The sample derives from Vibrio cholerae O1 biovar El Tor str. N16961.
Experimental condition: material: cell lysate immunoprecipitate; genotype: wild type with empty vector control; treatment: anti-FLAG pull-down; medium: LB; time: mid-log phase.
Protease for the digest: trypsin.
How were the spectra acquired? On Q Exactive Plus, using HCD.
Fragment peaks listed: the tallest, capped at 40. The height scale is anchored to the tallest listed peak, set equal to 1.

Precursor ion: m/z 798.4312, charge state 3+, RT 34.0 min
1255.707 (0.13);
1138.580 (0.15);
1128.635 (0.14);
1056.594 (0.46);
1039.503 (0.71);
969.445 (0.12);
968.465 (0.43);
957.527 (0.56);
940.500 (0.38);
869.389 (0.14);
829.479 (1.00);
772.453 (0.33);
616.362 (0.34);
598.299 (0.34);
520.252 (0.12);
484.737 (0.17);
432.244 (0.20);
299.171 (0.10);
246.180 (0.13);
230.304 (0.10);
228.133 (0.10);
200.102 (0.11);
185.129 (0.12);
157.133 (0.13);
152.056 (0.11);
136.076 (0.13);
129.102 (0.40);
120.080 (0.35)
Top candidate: KDVNPDEAVAVGAAVQGGVLAGEVK [near certain]
Chemical formula: C103H173N29O36
Error: +5.0 ppm
From protein: Chaperone protein DnaK (dnaK, O34241)
Position in protein: 362-386
Protein's organism: Vibrio cholerae
Observed mass: 2392.272 Da
Stretches of unproven order: K1-A8, G18-V19, L20-A21, G22-E23, V24-K25
Peak annotations: 129.102 y1-H2O, 157.133 internal-LA-CO, 185.129 internal-LA, 200.102 internal-GAA, 228.133 internal-VQ, 246.180 y2, 299.171 internal-AVQ, 432.244 y4, 484.737 b9++, 520.252 b10++, 598.299 b12++, 616.362 y6, 772.453 y8, 829.479 y9, 869.389 b8, 940.500 y10-NH3, 957.527 y10, 968.465 b9, 1039.503 b10, 1056.594 y11, 1138.580 b11, 1255.707 y14